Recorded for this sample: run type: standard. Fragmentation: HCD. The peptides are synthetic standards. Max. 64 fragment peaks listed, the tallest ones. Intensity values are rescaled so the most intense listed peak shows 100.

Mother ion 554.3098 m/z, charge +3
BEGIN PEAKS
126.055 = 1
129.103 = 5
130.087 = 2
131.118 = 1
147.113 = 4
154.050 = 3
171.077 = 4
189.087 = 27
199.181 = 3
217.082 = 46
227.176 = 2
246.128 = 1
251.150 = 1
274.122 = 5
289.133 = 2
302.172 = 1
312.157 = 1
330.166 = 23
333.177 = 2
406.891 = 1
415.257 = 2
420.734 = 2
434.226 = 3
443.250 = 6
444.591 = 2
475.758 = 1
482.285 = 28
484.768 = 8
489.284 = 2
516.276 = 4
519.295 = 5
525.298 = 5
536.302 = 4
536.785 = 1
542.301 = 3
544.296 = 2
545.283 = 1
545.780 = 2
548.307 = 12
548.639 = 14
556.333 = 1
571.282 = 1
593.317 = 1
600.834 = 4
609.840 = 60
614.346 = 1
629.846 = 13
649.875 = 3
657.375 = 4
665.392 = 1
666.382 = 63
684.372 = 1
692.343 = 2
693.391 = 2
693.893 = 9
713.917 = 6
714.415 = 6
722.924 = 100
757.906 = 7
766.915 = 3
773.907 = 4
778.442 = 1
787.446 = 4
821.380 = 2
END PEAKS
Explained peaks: 147.113 is y1; 333.177 is y3; 434.226 is y4; 571.282 is y5; 684.372 is y6; 420.734 is y7++; 484.768 is y8++; 609.840 is y10++; 666.382 is y11++; 444.591 is y11+++; 722.924 is y12++; 482.285 is y12+++; 787.446 is y13++; 525.298 is y13+++; 217.082 is b2; 330.166 is b3; 443.250 is b4; 556.333 is b5; 693.391 is b6; 489.284 is b8++; 614.346 is b10++; 757.906 is b13++; 129.103 is y1-H2O; 130.087 is y1-NH3; 475.758 is y8-H2O++; 544.296 is y9-H2O++; 600.834 is y10-H2O++; 657.375 is y11-H2O++; 713.917 is y12-H2O++; 714.415 is y12-NH3++; 778.442 is y13-H2O++; 312.157 is b3-H2O; 189.087 is a2; 302.172 is a3; 415.257 is a4; 548.307 is precursor-H2O+++; 548.639 is precursor-NH3+++; 199.181 is int LI-CO; 227.176 is int LI; 251.150 is int IH
Leading candidate: SELIIHQRIHTGEK (99%)
Modified residues: none; Elemental formula: C72H121N23O22; Monoisotopic mass: 1659.9057 Da; Explained intensity: 86%; Bonds covered: 12 of 13; Precursor neutral mass: 1659.908 Da; Order taken from the database: G12-E13